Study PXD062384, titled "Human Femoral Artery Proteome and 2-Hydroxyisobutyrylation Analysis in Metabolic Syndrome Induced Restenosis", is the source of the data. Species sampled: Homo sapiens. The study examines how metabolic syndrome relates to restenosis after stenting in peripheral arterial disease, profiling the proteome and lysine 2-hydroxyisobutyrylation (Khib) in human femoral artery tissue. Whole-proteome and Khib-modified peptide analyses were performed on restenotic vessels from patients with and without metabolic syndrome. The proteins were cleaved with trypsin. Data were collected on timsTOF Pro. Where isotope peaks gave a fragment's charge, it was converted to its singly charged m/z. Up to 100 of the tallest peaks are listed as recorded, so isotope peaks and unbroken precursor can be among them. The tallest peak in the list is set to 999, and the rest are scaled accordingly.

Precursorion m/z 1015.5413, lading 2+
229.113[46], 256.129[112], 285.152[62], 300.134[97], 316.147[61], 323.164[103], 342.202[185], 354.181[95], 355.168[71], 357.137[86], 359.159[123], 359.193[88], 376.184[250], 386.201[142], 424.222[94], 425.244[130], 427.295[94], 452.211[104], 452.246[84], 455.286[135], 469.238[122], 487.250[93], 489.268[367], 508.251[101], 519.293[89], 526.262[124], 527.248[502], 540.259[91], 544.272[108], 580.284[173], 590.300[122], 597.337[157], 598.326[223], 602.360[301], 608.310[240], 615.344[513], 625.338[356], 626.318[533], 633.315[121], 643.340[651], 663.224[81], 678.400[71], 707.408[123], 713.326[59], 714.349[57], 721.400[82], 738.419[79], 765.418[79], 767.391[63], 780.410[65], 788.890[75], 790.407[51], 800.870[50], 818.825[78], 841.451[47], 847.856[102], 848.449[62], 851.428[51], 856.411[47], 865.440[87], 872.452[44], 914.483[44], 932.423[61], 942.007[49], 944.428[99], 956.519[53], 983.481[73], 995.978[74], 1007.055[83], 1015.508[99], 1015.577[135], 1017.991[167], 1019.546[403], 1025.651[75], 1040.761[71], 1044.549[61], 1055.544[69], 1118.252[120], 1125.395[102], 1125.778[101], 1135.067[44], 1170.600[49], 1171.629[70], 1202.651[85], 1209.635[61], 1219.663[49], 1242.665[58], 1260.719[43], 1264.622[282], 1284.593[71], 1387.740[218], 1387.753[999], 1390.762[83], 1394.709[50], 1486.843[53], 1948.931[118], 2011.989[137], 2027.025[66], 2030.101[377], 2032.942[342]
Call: GLNTTGVPASLPVEFTIDAK (0.80)
Peak annotations: y9 = 1019.55, y11 +SL = 1219.66, y13 +PA = 1387.74, y14 +V = 1486.84, b3 +GLN = 285.15, b4 +T = 386.20, b5 +T = 487.25, b6 +G = 544.27, b7 +V = 643.34, y3-NH3 = 316.15, y11-NH3 = 1202.65, b5-H2O = 469.24, b6-H2O = 526.26, b6-NH3 = 527.25, b7-H2O = 625.34, b7-NH3 = 626.32, a7 = 615.34, internal PAS = 256.13, internal TTGV = 359.19, internal VEF = 376.18